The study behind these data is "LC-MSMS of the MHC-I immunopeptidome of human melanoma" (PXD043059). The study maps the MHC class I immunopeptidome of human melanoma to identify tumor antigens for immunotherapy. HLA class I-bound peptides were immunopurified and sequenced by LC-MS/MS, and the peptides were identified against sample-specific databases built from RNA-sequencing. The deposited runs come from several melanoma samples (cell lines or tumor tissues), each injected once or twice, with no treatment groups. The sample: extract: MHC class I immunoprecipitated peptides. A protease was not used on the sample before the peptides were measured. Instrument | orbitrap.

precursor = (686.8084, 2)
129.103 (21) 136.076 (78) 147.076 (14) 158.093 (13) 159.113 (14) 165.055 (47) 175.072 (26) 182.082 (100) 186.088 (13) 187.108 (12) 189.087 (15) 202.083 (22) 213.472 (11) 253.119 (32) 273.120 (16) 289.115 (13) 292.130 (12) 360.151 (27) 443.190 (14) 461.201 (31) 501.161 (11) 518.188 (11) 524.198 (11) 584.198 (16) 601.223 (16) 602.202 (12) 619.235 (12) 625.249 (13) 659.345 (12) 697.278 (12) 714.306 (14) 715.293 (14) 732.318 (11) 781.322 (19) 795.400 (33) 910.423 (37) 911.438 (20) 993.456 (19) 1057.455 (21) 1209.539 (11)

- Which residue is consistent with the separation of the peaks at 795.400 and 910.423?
  They sit 115.023 apart, and that matches aspartate (D) (residue mass 115.027).

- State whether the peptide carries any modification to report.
  Yes. On the peptide: oxidation on M4.

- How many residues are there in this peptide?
  A total of 11 residues.

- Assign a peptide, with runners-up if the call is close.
  VSEM[+15.9949]DSERLQY [confident, 99%]

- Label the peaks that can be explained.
  136.076 imm(Y), 159.113 a2, 182.082 y1, 187.108 b2, 292.130 y2-H2O, 795.400 y6, 910.423 y7, 1057.455 y8, 1209.539 y10-CH4SO

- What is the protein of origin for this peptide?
  Liprin-beta-1 (PPFIBP1, Q86W92), residues 214 to 224.

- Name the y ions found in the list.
  y1, y6, y7 and y8.

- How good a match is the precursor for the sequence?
  Error in ppm: +3.3 (calculated m/z 686.8061).